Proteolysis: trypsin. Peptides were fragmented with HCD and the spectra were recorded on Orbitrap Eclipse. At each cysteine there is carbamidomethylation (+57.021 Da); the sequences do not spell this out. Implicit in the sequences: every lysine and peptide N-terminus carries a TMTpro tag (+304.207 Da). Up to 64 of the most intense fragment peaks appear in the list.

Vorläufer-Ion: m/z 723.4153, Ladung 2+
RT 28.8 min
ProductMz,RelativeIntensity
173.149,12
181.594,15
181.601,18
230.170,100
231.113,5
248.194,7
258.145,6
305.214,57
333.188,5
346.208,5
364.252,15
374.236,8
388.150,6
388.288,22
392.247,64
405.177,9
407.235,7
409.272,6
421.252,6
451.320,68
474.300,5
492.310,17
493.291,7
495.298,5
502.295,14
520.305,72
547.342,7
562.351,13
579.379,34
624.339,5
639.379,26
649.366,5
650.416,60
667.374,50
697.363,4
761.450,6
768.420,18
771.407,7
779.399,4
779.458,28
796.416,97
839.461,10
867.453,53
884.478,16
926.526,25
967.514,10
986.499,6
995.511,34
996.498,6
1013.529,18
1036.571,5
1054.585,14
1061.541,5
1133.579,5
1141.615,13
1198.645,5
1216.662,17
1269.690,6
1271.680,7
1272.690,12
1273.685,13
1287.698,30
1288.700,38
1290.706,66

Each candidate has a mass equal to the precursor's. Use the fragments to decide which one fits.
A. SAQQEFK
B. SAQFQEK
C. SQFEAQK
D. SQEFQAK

Choice C, SQFEAQK. Totals of matched b and y ions: 4 for A, 4 for B, 12 for C and 8 for D.

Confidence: 99%
Explained peaks:
451.320,y1
579.379,y2
650.416,y3
779.458,y4
926.526,y5
1054.585,y6
392.247,b1
520.305,b2
667.374,b3
796.416,b4
867.453,b5
995.511,b6
562.351,y2-NH3
761.450,y4-H2O
1036.571,y6-H2O
502.295,b2-H2O
649.366,b3-H2O
364.252,a1
492.310,a2
639.379,a3
768.420,a4
839.461,a5
967.514,a6
405.177,internal-QFE
305.214,whole tag